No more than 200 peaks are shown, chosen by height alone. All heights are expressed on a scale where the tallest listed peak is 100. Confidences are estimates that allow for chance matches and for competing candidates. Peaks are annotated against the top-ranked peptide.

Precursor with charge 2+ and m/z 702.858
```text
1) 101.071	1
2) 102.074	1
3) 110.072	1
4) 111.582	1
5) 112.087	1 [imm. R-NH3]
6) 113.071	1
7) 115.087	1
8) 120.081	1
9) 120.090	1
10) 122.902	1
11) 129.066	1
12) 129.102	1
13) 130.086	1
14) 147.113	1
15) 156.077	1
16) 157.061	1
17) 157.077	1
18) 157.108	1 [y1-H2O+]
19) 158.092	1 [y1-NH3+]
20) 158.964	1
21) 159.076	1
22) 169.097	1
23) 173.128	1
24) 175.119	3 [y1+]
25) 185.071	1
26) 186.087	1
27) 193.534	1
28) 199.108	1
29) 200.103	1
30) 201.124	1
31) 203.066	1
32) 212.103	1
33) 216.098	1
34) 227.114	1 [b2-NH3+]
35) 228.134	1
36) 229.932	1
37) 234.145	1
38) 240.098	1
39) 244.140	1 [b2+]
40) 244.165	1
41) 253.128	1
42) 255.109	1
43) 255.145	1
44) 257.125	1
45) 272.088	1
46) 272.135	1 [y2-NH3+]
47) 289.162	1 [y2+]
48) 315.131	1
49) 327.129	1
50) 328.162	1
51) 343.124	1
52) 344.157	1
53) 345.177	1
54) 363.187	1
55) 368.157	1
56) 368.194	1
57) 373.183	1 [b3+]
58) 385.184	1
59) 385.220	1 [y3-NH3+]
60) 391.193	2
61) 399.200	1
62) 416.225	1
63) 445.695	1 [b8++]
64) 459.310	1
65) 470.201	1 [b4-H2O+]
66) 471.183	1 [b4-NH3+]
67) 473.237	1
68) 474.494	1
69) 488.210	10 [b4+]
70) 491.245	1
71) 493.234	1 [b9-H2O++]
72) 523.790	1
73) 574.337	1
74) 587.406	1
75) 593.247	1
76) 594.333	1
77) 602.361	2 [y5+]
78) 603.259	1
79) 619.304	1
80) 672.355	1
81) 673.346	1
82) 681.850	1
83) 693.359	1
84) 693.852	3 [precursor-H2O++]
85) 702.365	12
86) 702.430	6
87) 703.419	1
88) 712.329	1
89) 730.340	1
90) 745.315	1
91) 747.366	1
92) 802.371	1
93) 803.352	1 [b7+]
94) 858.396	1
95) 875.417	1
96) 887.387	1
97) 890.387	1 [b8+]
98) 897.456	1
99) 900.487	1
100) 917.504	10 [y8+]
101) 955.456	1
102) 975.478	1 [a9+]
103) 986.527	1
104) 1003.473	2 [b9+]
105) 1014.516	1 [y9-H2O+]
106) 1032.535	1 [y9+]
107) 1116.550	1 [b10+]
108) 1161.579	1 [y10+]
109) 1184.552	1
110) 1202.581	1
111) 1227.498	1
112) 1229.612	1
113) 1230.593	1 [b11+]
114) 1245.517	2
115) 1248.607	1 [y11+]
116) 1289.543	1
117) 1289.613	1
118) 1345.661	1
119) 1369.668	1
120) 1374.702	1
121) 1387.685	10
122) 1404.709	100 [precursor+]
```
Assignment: RSEN(deam)SVESLLNR (confidence 0.99)
Modifications: deamidation on N4 | Formula: C56H97N19O23 | Calculated mass: 1403.7005 Da | Backbone bonds with an ion: 9 of 11 | Protein match: Protein translocase subunit SecY (secY, A0A060HJD1) | Organism: Nitrososphaera viennensis

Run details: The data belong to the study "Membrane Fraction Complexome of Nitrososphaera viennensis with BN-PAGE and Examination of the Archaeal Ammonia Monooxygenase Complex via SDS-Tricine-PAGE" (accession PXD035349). The sample originates from Nitrososphaera viennensis EN76. The sample: strain: EN76; material: membrane fraction; medium: freshwater medium with ammonium chloride and pyruvate; setting: continuous bioreactor culture; extract: n-dodecyl-beta-D-maltoside solubilised membrane proteins, gel bands. Enzyme: trypsin. The instrument used was Q Exactive HF. Fragment peaks have been charge-reduced to 1+ wherever their charge could be determined.